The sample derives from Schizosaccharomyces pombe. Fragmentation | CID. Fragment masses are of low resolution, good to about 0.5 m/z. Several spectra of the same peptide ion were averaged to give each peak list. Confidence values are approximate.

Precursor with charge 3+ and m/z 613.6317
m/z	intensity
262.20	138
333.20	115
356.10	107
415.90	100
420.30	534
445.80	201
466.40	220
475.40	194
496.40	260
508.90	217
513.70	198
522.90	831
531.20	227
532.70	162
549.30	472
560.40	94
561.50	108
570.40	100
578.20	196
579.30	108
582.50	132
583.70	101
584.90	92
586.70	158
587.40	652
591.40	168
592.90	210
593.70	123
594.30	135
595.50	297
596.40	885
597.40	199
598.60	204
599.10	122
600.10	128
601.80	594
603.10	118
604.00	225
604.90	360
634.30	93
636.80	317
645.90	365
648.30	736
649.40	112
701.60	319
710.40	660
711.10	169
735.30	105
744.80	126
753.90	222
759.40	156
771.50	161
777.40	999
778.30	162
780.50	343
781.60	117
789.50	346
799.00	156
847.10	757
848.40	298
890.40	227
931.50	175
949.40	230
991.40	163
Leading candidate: SHFFDTLTIEVESADK (very strong, 99%)
Modified residues: none | Monoisotopic mass: 1837.8734 Da | Matched intensity: 65% | Protein: Putative glycine dehydrogenase (decarboxylating), mitochondrial (gcv2, Q09785) | Order not fixed by the main ion series: S1-D5
Peaks accounted for: 262.20 is y2 | 333.20 is y3 | 420.30 is y4 | 445.80 is y8++ | 466.40 is b8-H2O++ | 475.40 is b8++ | 496.40 is y9++ | 522.90 is b9-H2O++ | 531.20 is y5-H2O | 549.30 is y5 | 587.40 is b10-H2O++ | 596.40 is b10++ | 634.30 is b5 | 636.80 is b11-H2O++ | 645.90 is b11++ | 648.30 is y6 | 649.40 is y6 iso1 | 710.40 is b12++ | 735.30 is b6 | 753.90 is b13++ | 759.40 is y7-H2O | 777.40 is y7 | 778.30 is y7 iso1 | 780.50 is b14-H2O++ | 789.50 is b14++ | 847.10 is b15++ | 848.40 is b7 | 890.40 is y8 | 949.40 is b8 | 991.40 is y9